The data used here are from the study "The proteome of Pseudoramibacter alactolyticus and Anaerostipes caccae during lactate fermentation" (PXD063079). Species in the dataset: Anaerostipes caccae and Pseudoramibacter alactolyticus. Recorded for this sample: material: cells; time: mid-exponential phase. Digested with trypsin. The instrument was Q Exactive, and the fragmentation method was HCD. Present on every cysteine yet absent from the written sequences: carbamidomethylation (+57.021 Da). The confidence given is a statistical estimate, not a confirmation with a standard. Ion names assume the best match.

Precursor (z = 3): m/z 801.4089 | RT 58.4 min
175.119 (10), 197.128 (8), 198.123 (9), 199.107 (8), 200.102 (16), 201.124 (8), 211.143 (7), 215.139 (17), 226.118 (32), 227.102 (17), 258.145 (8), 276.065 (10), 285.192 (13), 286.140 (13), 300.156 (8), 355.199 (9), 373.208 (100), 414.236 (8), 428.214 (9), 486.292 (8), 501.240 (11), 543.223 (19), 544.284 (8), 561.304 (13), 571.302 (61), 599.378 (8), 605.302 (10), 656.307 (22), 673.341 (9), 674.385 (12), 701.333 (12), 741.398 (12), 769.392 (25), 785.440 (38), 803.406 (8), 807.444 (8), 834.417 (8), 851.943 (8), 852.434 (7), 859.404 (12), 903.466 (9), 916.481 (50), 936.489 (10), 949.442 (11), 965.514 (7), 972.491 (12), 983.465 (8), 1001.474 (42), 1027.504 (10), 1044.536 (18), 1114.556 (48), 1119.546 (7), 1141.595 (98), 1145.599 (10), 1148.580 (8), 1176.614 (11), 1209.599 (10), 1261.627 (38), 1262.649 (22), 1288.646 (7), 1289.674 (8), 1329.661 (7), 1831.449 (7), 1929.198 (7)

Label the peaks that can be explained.
373.208 y3, 486.292 y4, 599.378 y5, 785.440 y7, 916.481 y8, 1044.536 y9, 1141.595 y10, 571.302 y10(2+), 200.102 b3, 428.214 b5, 701.333 b7, 1001.474 b10, 501.240 b10(2+), 1114.556 b11, 1261.627 b12, 258.145 y2-H2O, 355.199 y3-H2O, 983.465 b10-H2O, 1119.546 b21-H2O(2+), 198.123 PQ-CO internal, 199.107 PE-CO internal, 211.143 LP internal, 226.118 PQ internal, 227.102 PE internal, 276.065 DC internal, 286.140 GID internal, 300.156 GEL internal, 414.236 IGKD internal, 543.223 PQMGE internal, 656.307 PQMGEL internal

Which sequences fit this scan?
AAGIDCIGKDLFPQMGELLPEK (prob. 99%)

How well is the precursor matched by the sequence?
The calculated value is m/z 801.4080, and the resulting error is +1.1 ppm.